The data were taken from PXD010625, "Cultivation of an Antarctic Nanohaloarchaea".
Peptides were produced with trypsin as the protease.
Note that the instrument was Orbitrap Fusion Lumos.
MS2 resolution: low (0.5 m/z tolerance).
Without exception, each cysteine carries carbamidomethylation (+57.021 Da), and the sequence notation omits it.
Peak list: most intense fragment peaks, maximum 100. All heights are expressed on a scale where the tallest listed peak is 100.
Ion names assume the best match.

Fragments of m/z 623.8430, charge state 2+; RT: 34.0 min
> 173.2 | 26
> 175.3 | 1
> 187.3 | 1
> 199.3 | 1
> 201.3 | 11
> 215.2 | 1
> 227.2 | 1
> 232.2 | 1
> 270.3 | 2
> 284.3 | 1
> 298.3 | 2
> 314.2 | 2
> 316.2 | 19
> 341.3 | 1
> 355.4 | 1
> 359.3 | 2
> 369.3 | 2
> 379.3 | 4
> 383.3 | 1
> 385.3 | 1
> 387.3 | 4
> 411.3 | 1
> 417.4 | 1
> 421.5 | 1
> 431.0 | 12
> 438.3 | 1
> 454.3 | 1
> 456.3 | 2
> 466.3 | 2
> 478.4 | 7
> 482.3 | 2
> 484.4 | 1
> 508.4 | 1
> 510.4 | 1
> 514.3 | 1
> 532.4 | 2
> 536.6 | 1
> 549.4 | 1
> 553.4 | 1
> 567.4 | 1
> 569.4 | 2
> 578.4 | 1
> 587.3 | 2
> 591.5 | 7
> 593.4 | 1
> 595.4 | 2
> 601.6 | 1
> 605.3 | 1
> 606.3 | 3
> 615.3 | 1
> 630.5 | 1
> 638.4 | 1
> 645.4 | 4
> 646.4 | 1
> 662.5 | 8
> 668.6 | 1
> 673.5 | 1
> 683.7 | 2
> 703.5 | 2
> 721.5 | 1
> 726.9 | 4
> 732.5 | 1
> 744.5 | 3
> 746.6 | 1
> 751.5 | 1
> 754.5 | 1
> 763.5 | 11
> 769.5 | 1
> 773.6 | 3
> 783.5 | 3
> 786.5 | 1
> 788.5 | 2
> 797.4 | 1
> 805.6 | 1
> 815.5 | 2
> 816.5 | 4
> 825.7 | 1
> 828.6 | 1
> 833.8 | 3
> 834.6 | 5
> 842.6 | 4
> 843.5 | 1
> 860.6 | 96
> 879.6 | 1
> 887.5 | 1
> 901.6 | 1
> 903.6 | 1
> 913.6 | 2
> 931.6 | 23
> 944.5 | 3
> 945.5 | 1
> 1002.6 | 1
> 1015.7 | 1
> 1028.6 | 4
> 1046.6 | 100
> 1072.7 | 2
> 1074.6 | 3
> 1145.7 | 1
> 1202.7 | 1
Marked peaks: [(379.3, "y3 +FGR"), (478.4, "y4 +V"), (591.5, "y5 +I"), (662.5, "y6 +A"), (763.5, "y7 +T"), (860.6, "y8 +P"), (431.0, "y8^2+"), (931.6, "y9 +A"), (1046.6, "y10 +D"), (201.3, "b2 +TV"), (316.2, "b3 +D"), (387.3, "b4 +A"), (1072.7, "b11"), (645.4, "y6-NH3"), (842.6, "y8-H2O"), (1028.6, "y10-H2O"), (369.3, "b4-H2O"), (466.3, "b5-H2O"), (173.2, "a2"), (646.4, "y6-NH3 isotope"), (843.5, "y8-H2O isotope")]
Top candidate: TVDAPTAIVFGR
Certainty: confident, 99%
Not ruled out: -
Elemental formula: C56H91N15O17
Error: -0.2 ppm
Share of listed intensity explained: 74%
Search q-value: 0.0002
Precursor neutral mass: 1245.671 Da
Order taken from the database: T1-V2, F10-G11